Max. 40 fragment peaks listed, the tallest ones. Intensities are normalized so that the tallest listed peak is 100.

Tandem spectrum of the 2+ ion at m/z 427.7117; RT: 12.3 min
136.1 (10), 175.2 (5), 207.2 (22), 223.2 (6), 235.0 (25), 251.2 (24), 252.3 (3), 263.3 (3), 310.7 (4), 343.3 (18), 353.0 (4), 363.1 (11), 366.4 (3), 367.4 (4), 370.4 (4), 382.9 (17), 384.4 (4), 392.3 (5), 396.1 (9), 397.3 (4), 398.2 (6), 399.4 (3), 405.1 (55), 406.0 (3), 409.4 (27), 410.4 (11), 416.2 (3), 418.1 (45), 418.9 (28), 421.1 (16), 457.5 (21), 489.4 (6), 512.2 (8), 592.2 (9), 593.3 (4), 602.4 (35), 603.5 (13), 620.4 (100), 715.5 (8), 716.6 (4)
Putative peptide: AYYNPAR - 99%
Modified residues: none
Molecular formula: C39H55N11O11
Calculated monoisotopic mass: 853.4083 Da
Mass error: +0.7 ppm
Matched intensity: 40%
Precursor neutral mass: 853.409 Da
Annotation: 136.1 (imm(Y)), 175.2 (y1), 207.2 (a2), 235.0 (b2), 343.3 (y3), 370.4 (a3), 392.3 (y6(2+)), 398.2 (b3), 457.5 (y4), 512.2 (b4), 592.2 (b5-NH3), 593.3 (b5-NH3 M+1), 620.4 (y5)

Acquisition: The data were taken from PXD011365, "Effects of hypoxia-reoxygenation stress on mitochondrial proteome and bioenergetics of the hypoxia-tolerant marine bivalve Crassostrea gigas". Biological source: Magallana gigas. Conditions of this sample: material: gill mitochondria. The sample was digested using trypsin. Fragmentation was carried out by CID. Fragment tolerance: 0.5 m/z.